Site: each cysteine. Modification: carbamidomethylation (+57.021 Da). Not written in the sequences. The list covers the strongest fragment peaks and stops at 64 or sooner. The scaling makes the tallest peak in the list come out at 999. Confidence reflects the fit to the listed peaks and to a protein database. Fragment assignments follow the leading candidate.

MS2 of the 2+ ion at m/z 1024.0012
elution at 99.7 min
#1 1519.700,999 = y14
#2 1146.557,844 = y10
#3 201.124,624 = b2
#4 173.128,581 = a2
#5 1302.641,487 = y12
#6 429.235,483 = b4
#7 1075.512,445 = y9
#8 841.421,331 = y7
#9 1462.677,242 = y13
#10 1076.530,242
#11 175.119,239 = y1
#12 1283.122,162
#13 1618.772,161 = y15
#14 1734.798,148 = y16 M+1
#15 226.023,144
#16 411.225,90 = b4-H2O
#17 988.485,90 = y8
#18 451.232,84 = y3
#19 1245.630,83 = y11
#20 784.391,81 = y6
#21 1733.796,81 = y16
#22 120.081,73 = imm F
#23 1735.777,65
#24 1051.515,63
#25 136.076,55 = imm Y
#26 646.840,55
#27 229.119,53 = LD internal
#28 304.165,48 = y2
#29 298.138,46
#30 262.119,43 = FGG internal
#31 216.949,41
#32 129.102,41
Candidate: TVLDVGCGVASFGGYLFER [0.99]
Monoisotopic mass: 2045.9881 Da
Mass error: -0.1 ppm
Intensity explained: 88%
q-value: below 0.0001
Protein match: Methyltransferase PMT27 (A0A3Q7F9C1)
Species: Solanum lycopersicum

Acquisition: The sample was sourced from Solanum lycopersicum. The sample: strain: Micro-Tom; material: stamens from 10 mm floral buds. Digestion: trypsin. Data were collected on Q Exactive.